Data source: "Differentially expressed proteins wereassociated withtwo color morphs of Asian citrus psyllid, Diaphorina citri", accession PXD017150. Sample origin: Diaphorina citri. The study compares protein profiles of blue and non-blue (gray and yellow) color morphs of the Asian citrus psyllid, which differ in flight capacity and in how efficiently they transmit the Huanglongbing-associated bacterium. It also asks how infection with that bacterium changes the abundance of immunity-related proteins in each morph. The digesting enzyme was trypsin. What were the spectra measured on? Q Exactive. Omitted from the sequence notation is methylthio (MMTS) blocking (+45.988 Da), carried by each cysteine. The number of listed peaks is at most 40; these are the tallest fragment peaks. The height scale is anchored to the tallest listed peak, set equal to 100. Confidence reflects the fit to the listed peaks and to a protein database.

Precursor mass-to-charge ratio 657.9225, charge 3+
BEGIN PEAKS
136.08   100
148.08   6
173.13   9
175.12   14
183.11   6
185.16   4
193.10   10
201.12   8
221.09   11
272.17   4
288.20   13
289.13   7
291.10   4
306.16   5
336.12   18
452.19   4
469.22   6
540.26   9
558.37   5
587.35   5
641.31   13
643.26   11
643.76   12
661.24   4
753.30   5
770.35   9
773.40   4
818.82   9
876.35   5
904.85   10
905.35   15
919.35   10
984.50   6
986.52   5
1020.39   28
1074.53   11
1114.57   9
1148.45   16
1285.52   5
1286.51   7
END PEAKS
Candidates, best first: {"YGDMGYHQTCETAYMR": "99%"}
Monoisotopic mass: 1970.7420 Da
Precursor mass error: +1.9 ppm
Share of listed intensity explained: 74%
Bonds covered: 14 of 15
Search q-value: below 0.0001
Protein match: NADH dehydrogenase [ubiquinone] 1 beta subcomplex subunit 10 (LOC103522507, A0A3Q0JMM6)
Measured neutral mass: 1970.746 Da
Stretches of unproven order: G5-Y6
Explained peaks:
y(1) +R	175.12
y(2) +M	306.16
y(3) +Y	469.22
y(4) +A	540.26
y(5) +T	641.31
y(6) +E	770.35
y(7) +C	919.35
y(8) +T	1020.39
y(9) +Q	1148.45
y(10) +H	1285.52
y(10)++	643.26
y(12)++ +GY	753.30
y(13)++ +M	818.82
y(15)++ +GD	904.85
b(2) +YG	221.09
b(3) +D	336.12
y(2)-NH3	289.13
y(3)-NH3	452.19
a(2)	193.10
immonium Y	136.08
y(10)++ isotope	643.76
y(15)++ isotope	905.35